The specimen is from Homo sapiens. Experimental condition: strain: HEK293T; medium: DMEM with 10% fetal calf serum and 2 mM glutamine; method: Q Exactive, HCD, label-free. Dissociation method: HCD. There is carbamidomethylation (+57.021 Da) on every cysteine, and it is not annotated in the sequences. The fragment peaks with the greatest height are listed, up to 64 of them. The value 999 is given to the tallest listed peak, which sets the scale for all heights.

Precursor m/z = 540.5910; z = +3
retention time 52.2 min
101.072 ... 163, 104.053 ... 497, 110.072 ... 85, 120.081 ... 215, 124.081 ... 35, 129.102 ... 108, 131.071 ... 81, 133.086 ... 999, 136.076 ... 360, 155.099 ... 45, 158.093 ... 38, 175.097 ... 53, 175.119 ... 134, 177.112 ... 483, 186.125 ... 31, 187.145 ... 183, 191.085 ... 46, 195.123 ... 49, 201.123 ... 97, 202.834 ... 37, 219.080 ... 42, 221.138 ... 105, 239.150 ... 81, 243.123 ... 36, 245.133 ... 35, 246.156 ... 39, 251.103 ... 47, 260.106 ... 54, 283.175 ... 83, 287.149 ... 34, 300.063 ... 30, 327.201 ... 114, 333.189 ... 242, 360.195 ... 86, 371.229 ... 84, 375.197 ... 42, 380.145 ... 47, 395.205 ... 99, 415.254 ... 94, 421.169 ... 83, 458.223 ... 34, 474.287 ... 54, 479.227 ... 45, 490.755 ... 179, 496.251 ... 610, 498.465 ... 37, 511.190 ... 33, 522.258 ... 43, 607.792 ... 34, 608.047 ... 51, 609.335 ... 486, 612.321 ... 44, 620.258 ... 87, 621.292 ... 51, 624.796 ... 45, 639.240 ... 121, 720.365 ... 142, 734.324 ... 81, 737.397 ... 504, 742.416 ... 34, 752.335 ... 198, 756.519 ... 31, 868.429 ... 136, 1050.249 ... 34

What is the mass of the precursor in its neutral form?
The value is 1618.751 Da, the product of (m/z − 1.00728) and 3.

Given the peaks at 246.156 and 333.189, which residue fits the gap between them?
The spacing comes out at 87.033. That corresponds to serine (S), residue mass 87.032.

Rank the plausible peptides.
MSYEQLMQLYSAR (confidence 0.99)

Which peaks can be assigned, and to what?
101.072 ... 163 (imm(Q)), 104.053 ... 497 (imm(M)), 110.072 ... 85 (n/a), 120.081 ... 215 (n/a), 124.081 ... 35 (n/a), 129.102 ... 108 (n/a), 131.071 ... 81 (n/a), 133.086 ... 999 (n/a), 136.076 ... 360 (imm(Y)), 155.099 ... 45 (n/a), 158.093 ... 38 (y1-NH3), 175.097 ... 53 (n/a), 175.119 ... 134 (y1), 177.112 ... 483 (n/a), 186.125 ... 31 (n/a), 187.145 ... 183 (n/a), 191.085 ... 46 (a2), 195.123 ... 49 (n/a), 201.123 ... 97 (n/a), 202.834 ... 37 (n/a), 219.080 ... 42 (b2), 221.138 ... 105 (n/a), 239.150 ... 81 (n/a), 243.123 ... 36 (n/a), 245.133 ... 35 (int(LM)), 246.156 ... 39 (y2), 251.103 ... 47 (int(SY)), 260.106 ... 54 (int(MQ)), 283.175 ... 83 (n/a), 287.149 ... 34 (n/a), 300.063 ... 30 (n/a), 327.201 ... 114 (n/a), 333.189 ... 242 (y3), 360.195 ... 86 (y6-H2O²⁺), 371.229 ... 84 (n/a), 375.197 ... 42 (n/a), 380.145 ... 47 (int(SYE)), 395.205 ... 99 (n/a), 415.254 ... 94 (n/a), 421.169 ... 83 (int(YEQ)), 458.223 ... 34 (n/a), 474.287 ... 54 (n/a), 479.227 ... 45 (y4-NH3), 490.755 ... 179 (n/a), 496.251 ... 610 (y4), 498.465 ... 37 (n/a), 511.190 ... 33 (b4), 522.258 ... 43 (n/a), 607.792 ... 34 (n/a), 608.047 ... 51 (n/a), 609.335 ... 486 (y5), 612.321 ... 44 (n/a), 620.258 ... 87 (n/a), 621.292 ... 51 (n/a), 624.796 ... 45 (n/a), 639.240 ... 121 (b5), 720.365 ... 142 (y6-NH3), 734.324 ... 81 (b6-H2O), 737.397 ... 504 (y6), 742.416 ... 34 (n/a), 752.335 ... 198 (b6), 756.519 ... 31 (n/a), 868.429 ... 136 (y7), 1050.249 ... 34 (n/a)

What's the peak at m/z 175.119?
At m/z 175.119: y1, corresponding to the last residue (R), charge 1+.

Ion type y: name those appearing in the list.
y1, y2, y3, y4, y5, y6 and y7.